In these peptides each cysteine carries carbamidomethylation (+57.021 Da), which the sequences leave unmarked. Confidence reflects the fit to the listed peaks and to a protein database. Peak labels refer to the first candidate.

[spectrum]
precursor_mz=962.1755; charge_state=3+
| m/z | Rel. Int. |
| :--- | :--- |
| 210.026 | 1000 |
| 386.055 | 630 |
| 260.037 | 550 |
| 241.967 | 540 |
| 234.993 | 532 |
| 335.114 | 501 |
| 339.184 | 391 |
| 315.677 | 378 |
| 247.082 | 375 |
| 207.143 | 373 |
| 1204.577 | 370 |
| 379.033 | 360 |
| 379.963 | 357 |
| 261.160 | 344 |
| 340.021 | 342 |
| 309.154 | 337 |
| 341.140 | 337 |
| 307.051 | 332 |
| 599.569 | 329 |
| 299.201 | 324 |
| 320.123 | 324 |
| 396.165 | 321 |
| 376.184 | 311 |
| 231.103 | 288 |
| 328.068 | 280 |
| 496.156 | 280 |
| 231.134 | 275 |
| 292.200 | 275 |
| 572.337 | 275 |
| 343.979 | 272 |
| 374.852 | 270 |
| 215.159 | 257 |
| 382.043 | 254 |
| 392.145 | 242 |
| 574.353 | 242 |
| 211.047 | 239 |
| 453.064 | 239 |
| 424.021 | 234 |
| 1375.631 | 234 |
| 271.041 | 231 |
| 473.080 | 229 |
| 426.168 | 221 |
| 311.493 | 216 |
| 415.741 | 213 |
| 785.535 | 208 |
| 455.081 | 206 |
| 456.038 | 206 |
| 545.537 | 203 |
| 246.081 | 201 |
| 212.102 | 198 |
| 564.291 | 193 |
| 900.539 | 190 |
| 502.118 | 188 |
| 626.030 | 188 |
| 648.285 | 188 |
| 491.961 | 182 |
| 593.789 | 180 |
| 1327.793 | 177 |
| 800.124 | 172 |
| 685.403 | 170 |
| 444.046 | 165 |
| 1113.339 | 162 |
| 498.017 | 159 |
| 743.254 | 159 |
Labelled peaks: 572.337 y_6; 261.160 b_2; 574.353 b_5
First choice: FILSLGSNPNCLVVDDELNVLPLSGAK
Confidence: uncertain
Not ruled out: none
Precursor neutral mass: 2883.505 Da

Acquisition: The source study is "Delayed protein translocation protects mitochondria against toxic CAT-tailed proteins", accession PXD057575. Organism of origin: Saccharomyces cerevisiae. The study screens yeast for factors in mitochondrial ribosome-associated quality control and asks how Pth2, an outer mitochondrial membrane peptidyl-tRNA hydrolase, affects aggregation of CAT-tailed mitochondrial proteins. Sample conditions: material: cells; treatment: GFP-Trap pull-down of NS-mtGFP; medium: SLac-Ura with 0.5% galactose; time: 20 h growth; extract: on-bead tryptic digest. Cleavage enzyme: trypsin. What were the spectra measured on? impact II. Charge deconvolution was applied to those fragments whose charge was readable.